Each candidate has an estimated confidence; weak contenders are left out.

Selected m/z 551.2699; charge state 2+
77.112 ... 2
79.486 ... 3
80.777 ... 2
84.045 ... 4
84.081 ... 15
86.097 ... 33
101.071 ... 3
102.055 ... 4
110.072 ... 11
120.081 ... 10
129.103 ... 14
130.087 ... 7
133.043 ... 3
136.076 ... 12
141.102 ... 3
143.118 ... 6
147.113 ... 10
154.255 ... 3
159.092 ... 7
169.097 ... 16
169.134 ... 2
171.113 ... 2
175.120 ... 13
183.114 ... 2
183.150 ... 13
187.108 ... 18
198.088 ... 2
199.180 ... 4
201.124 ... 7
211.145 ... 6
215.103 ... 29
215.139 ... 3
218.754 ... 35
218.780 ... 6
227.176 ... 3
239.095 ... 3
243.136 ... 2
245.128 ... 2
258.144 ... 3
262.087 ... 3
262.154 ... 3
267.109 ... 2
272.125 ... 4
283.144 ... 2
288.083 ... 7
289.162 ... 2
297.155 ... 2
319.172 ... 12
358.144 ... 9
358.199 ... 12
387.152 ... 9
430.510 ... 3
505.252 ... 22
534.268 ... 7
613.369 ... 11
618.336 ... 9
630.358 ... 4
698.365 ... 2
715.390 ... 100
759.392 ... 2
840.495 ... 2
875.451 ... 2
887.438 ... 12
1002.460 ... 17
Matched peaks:
715.39	y6
86.10	immonium L/I
215.10	b2
505.25	y4
187.11	a2
1002.46	y9
183.15	internal PL-CO
175.12	y1
887.44	y8
319.17	y3
358.20	y6²⁺
387.15	b4
618.34	y5
159.09	immonium W
288.08	internal DGD
211.15	internal PL
272.13	b3
262.15	y2
698.37	y6-NH3
245.13	y2-NH3
Top candidate: VDGDPLWGSR - confident, 99%
Elemental formula: C48H72N14O16; Calculated monoisotopic mass: 1100.5251 Da; Mass error: +0.2 ppm; Intensity explained: 57%; Bond coverage: 9 of 9; Neutral mass: 1100.525 Da; Residues whose order the peaks leave open: none

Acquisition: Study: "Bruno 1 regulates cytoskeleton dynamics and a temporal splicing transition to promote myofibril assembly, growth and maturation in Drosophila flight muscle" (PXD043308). The sample analysed here came from Drosophila melanogaster. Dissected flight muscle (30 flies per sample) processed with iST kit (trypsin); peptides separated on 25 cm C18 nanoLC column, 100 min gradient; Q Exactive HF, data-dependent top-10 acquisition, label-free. Recorded for this sample: material: flight muscle. Cleaved with trypsin. Instrument: Q Exactive HF; fragmentation: HCD.